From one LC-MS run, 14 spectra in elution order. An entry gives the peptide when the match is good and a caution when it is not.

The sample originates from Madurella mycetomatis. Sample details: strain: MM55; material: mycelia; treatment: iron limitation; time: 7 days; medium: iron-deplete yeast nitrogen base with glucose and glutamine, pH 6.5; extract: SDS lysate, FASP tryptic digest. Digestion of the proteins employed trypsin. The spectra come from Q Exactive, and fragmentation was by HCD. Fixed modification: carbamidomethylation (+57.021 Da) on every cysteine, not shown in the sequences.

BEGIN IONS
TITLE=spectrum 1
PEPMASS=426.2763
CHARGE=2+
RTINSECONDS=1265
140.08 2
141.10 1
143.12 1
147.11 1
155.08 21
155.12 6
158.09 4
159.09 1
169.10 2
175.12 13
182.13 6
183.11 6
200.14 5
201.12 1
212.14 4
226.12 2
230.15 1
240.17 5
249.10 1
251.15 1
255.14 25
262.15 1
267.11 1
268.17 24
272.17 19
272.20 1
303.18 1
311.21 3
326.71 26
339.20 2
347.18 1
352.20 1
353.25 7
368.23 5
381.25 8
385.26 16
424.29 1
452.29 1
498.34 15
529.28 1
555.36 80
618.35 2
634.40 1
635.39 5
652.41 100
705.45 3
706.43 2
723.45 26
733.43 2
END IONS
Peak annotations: 175.12 y1 +R | 272.17 y2 +P | 385.26 y3 +L | 498.34 y4 +I | 555.36 y5 +G | 652.41 y6 +P | 326.71 y6++ | 723.45 y7 +A | 200.14 b2 +KA | 158.09 y1-NH3 | 255.14 y2-NH3 | 368.23 y3-NH3 | 635.39 y6-NH3 | 706.43 y7-NH3 | 182.13 b2-H2O | 183.11 b2-NH3 | 169.10 b4-NH3++ | 155.08 int(PG) | 226.12 int(APG) | 268.17 int(PGI) | 339.20 int(APGI) | 381.25 int(PGIL)
First choice: KAPGILPR, 99%
Calculated mass: 850.5389 Da; Error: -1.0 ppm

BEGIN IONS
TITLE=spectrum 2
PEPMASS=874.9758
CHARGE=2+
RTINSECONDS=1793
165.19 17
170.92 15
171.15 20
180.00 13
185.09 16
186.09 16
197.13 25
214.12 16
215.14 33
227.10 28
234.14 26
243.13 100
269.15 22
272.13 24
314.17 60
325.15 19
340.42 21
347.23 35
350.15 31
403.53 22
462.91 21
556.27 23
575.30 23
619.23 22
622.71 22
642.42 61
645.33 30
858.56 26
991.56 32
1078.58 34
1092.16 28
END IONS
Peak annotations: 234.14 y2 +SK | 347.23 y3 +I | 642.42 y6 +PVV | 991.56 y9 +PDH | 1078.58 y10 +S | 243.13 b2 +LE | 314.17 b3 +A | 215.14 a2 | 185.09 int(SP) | 186.09 int(AN) | 197.13 int(PV) | 214.12 int(NV) | 272.13 int(EAA) | 350.15 int(PDH)
First choice: LEAAANVSPDHPVVISK via the M+2 peak, 90%
Calculated mass: 1745.9312 Da

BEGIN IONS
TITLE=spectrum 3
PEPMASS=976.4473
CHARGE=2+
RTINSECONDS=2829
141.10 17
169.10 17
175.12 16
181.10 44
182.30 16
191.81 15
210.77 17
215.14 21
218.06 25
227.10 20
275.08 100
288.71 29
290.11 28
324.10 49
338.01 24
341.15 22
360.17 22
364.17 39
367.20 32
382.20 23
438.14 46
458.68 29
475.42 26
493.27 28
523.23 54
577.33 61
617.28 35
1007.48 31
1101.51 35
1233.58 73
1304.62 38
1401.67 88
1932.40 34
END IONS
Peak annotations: 367.20 y3 +GYK | 577.33 y5 +PL | 1007.48 y9 | 1233.58 y11 +PE | 617.28 y11++ | 1304.62 y12 +A | 1401.67 y13 +P | 324.10 b2 +YC | 438.14 b4 +GG | 275.08 int(CGG) | 341.15 int(PEN)
First choice: YCGGLPAPENSDNPLGYK, 90%
Calculated mass: 1950.8782 Da; Error: +1.0 ppm

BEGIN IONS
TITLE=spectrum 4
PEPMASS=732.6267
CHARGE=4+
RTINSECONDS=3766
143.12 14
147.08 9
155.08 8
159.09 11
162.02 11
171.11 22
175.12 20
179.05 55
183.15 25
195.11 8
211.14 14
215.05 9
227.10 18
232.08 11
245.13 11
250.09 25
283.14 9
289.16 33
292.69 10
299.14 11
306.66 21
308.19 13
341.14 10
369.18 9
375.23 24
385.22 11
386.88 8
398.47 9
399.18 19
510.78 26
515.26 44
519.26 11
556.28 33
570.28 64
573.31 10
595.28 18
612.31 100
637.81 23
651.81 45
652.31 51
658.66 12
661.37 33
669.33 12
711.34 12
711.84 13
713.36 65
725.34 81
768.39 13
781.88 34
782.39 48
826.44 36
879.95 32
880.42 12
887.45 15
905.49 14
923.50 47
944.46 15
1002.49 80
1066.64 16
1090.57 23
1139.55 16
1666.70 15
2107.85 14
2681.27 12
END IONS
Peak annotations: 175.12 y1 +R | 289.16 y2 +N | 515.26 y4 +PE | 612.31 y5 +P | 306.66 y5++ | 713.36 y6 +T | 826.44 y7 +L | 923.50 y8 +P | 510.78 y9++ +P | 661.37 b5 | 887.45 b7 +PE | 1002.49 b8 +D | 1139.55 b9 +H | 570.28 b9++ | 651.81 b10++ +Y | 725.34 b11++ +F | 781.88 b12++ +L | 595.28 y5-NH3 | 905.49 y8-H2O | 879.95 b14-H2O++ | 944.46 b15-H2O++ | 183.15 int(PL-CO) | 195.11 int(PP) | 211.14 int(PL) | 227.10 int(EP) | 308.19 int(PPL) | 341.14 int(PEN) | 385.22 int(RVE) | 652.31 b10++ M+1
First choice: YLRVEPEDHYFLLTEPPLTPPENR via the M+2 peak, 99%
Calculated mass: 2924.4709 Da

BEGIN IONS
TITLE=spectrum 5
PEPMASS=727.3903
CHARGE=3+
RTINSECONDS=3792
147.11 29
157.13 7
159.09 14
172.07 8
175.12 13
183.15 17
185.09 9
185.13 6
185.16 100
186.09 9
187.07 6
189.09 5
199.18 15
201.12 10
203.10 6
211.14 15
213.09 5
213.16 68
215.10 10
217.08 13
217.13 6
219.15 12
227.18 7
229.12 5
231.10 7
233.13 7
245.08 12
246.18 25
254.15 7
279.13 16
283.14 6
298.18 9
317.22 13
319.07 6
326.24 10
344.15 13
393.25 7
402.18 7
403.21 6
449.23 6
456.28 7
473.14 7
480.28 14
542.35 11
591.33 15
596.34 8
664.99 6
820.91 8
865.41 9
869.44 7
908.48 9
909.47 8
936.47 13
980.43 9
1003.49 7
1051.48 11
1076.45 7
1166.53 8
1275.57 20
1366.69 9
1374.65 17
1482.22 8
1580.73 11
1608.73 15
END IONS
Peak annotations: 147.11 y1 +K | 246.18 y2 +V | 317.22 y3 +A | 480.28 y4 +Y | 591.33 y10++ | 213.16 b2 +VL | 326.24 b3 +I | 185.16 a2 | 344.15 int(VDE)
First choice: VLIVDEVDDTRTTLEYAVK via the M+1 peak, 90%
Calculated mass: 2178.1420 Da

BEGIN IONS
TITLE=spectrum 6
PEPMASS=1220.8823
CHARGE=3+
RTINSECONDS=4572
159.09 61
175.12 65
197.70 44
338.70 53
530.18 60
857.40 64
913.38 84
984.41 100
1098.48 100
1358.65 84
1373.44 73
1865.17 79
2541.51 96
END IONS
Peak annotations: 175.12 y1 +R | 913.38 y7 | 984.41 y8 +A | 1098.48 y9 +N | 159.09 imm(W)
First choice: DFETVHTGSLENGNNAWFLEGEINASYNCVDR via the M+2 peak, 50%; or DFETVHTGSLEN[Deamidated]GNNAWFLEGEINASYNCVDR via the M+1 peak, 5%

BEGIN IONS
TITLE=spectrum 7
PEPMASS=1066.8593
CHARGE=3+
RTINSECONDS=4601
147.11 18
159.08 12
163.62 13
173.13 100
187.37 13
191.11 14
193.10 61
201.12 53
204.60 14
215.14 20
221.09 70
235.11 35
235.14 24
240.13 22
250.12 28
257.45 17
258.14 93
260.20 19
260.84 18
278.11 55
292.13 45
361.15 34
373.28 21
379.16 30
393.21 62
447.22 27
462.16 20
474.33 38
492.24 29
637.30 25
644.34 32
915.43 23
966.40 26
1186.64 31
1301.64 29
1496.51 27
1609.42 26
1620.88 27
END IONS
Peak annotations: 147.11 y1 +K | 260.20 y2 +I | 373.28 y3 +L | 474.33 y4 +T | 1620.88 y14 | 201.12 b2 +SL | 258.14 b3 +G | 492.24 b5 +YA | 240.13 b3-H2O | 637.30 b6-H2O | 173.13 a2 | 292.13 int(GYA) | 361.15 int(NYT-H2O) | 379.16 int(NYT)
First choice: SLGYAYVNYNSTQDGEKALEELNYTLIK via the M+2 peak, 30%; or SLGYAYVN[Deamidated]YNSTQDGEKALEELNYTLIK via the M+1 peak, 25%; or SLGYAYVNYN[Deamidated]STQDGEKALEELNYTLIK via the M+1 peak, 25%; or SLGYAYVNYNSTQ[Deamidated]DGEKALEELNYTLIK via the M+1 peak, 5%

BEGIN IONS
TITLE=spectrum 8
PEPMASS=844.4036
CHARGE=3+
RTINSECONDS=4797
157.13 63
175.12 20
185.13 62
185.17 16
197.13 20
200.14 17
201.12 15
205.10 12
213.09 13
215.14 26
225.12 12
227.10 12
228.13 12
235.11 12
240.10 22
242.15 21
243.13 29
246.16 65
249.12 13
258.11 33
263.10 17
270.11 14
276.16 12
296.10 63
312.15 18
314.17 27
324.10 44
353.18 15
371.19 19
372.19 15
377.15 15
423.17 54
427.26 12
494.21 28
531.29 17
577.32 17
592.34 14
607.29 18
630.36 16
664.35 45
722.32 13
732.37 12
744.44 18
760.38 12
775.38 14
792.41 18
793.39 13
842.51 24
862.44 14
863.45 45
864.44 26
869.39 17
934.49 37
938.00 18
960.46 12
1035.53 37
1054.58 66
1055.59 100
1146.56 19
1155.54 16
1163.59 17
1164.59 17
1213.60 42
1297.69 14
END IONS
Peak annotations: 276.16 y2 +EK | 577.32 y5 +STL | 664.35 y6 +S | 792.41 y7 +Q | 863.45 y8 +A | 934.49 y9 +A | 1035.53 y10 +T | 1163.59 y11 +Q | 324.10 b2 +CY | 423.17 b3 +V | 494.21 b4 +A | 607.29 b5 +L | 722.32 b6 +D | 869.39 b7 +F | 775.38 y7-NH3 | 1146.56 y11-NH3 | 296.10 a2 | 353.18 int(QEI-H2O) | 371.19 int(QEI) | 372.19 int(QTAA) | 1164.59 y11 M+1
First choice: CYVALDFEQEIQTAAQSSTLEK, 99%
Calculated mass: 2530.1897 Da; Error: -0.3 ppm

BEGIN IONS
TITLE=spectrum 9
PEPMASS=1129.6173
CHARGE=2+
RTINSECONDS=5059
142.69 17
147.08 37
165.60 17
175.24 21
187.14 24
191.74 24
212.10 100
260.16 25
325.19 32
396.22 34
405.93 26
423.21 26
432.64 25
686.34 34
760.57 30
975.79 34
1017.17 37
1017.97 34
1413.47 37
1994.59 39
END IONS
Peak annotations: 147.08 y1 +Q | 260.16 y2 +I | 686.34 b6
First choice: ALKEEDIYTVLINPNIATIQ, 60%

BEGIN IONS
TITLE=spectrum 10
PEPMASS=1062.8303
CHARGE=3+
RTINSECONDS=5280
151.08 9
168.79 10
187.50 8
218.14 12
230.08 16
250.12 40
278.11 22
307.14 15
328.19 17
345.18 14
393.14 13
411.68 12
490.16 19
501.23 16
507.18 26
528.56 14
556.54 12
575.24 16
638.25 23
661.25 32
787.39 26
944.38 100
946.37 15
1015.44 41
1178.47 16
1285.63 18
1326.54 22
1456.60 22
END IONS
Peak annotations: 307.14 y2 +CK | 501.23 y4 +GH | 661.25 y5 +C | 944.38 y7 +PW | 1015.44 y8 +A | 1178.47 y9 +Y | 278.11 b2 +NY | 507.18 b4 +ND | 490.16 b4-NH3 | 250.12 a2 | 230.08 int(ND) | 328.19 int(DIV) | 393.14 int(YND) | 638.25 int(PWCGH)
First choice: NYNDIVLDDTKDVLIEFYAPWCGHCK via the M+1 peak, 90%
Calculated mass: 3184.4634 Da

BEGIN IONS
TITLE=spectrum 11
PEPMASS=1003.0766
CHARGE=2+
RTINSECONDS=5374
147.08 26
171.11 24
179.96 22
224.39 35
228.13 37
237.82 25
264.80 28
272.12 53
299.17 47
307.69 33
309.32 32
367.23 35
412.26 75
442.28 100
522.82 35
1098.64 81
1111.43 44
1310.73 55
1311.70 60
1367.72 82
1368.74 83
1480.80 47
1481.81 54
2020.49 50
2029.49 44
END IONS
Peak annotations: 442.28 y4 | 1098.64 y10 | 1310.73 y12 +PD | 1367.72 y13 +G | 1480.80 y14 +I | 228.13 b3 +GAV | 299.17 b4 +A | 412.26 b5 +L | 171.11 int(AV) | 1481.81 y14 M+1
First choice: GAVALLIGPDAPIVFEPGLR, 90%
Calculated mass: 2004.1408 Da; Error: -1.1 ppm

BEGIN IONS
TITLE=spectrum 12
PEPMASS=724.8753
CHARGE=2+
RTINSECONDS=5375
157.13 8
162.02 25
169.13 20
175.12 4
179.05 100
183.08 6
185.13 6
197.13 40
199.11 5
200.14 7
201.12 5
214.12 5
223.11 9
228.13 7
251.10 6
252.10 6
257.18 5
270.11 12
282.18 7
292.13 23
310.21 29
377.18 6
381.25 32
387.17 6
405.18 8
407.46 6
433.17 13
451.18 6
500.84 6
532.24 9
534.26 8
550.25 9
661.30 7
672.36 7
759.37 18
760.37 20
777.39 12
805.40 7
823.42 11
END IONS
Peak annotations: 179.05 y1 +C | 292.13 y2 +L | 672.36 y6 | 451.18 b4 | 550.25 b5 +V | 777.39 b7 +NI | 183.08 b2-H2O | 270.11 b3-H2O | 433.17 b4-H2O | 532.24 b5-H2O | 759.37 b7-H2O | 157.13 int(IA-CO) | 169.13 int(PV-CO) | 185.13 int(IA) | 197.13 int(PV) | 200.14 int(NI-CO) | 214.12 int(VN) | 223.11 int(SY-CO) | 228.13 int(NI) | 251.10 int(SY) | 310.21 int(IPV) | 377.18 int(YVN) | 381.25 int(PVIA)
First choice: EASYVNIPVIALC, 90%
Calculated mass: 1447.7381 Da; Error: -1.4 ppm

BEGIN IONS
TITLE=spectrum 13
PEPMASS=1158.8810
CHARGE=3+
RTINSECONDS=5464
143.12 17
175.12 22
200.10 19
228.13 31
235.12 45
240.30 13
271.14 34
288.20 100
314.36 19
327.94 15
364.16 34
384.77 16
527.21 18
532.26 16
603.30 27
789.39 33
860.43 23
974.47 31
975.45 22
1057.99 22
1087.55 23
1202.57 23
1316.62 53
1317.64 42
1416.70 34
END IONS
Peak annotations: 175.12 y1 +R | 288.20 y2 +L | 532.26 y4 +ED | 603.30 y5 +A | 789.39 y6 +W | 860.43 y7 +A | 974.47 y8 +N | 1087.55 y9 +L | 1202.57 y10 +D | 1316.62 y11 +N | 228.13 b3 +VAG | 143.12 a2 | 200.10 int(AGA) | 235.12 int(PH) | 271.14 int(AGAA) | 364.16 int(PHE) | 527.21 int(PAAN[Deamidated]GD)
First choice: VAGAALDVYPHEPAAN[Deamidated]GDYFVNDLNAWAEDLR, 80%; or VAGAALDVYPHEPAANGDYFVNDLNAWAEDLR via the M+1 peak, 5%

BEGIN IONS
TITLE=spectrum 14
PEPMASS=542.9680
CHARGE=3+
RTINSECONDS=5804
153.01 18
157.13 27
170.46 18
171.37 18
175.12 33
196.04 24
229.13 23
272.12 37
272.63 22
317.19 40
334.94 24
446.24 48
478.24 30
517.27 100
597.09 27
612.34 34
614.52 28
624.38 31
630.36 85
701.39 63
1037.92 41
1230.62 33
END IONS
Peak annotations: 175.12 y1 +R | 317.19 y3 +AA | 446.24 y4 +E | 517.27 y5 +A | 630.36 y6 +L | 701.39 y7 +A | 272.12 b3 +VGD | 612.34 b7 | 229.13 y2-NH3
First choice: VGDVGALLEAALAEAAR via the M+1 peak, 99%
Calculated mass: 1624.8784 Da